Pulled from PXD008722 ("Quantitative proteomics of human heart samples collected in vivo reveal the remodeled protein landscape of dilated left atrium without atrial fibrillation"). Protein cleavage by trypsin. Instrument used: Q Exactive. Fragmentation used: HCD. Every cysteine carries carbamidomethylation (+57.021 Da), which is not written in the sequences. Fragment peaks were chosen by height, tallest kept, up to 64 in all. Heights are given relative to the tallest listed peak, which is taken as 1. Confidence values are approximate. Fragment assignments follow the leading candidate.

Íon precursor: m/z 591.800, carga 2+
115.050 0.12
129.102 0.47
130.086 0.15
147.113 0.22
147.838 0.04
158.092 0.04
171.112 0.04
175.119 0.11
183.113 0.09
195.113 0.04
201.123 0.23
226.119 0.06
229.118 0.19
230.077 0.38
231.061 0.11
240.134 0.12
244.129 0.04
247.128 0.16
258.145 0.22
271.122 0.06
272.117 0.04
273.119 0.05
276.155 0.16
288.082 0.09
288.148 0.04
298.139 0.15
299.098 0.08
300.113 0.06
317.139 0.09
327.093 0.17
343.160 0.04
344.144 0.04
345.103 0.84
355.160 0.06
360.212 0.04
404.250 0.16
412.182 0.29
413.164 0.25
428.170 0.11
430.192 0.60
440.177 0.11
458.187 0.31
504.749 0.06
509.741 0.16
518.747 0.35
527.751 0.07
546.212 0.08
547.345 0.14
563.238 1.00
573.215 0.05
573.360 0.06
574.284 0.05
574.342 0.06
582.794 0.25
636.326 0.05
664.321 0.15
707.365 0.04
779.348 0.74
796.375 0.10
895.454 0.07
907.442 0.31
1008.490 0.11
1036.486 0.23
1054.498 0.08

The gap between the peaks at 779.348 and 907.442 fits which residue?
Observed 128.094, residue mass 128.095, matched to lysine (K).

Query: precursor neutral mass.
That works out to 1181.585 Da: (m/z − 1.00728) × 2.

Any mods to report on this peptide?
No, none.

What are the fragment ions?
147.113 y1, 276.155 y2, 404.250 y3, 895.454 y8, 288.148 b2, 664.321 b6, 779.348 b7, 907.442 b8, 1036.486 b9, 518.747 b9++, 129.102 y1-H2O, 130.086 y1-NH3, 258.145 y2-H2O, 271.122 b2-NH3, 509.741 b9-H2O++, 636.326 a6, 1008.490 a9, 582.794 precursor-H2O++

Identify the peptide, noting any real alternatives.
MRGTFADKEK - 99%

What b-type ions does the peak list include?
b2, b6, b7, b8 and b9.

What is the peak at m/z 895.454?
Peak m/z 895.454 -> y8: the last 8 residues (GTFADKEK), charge 1+.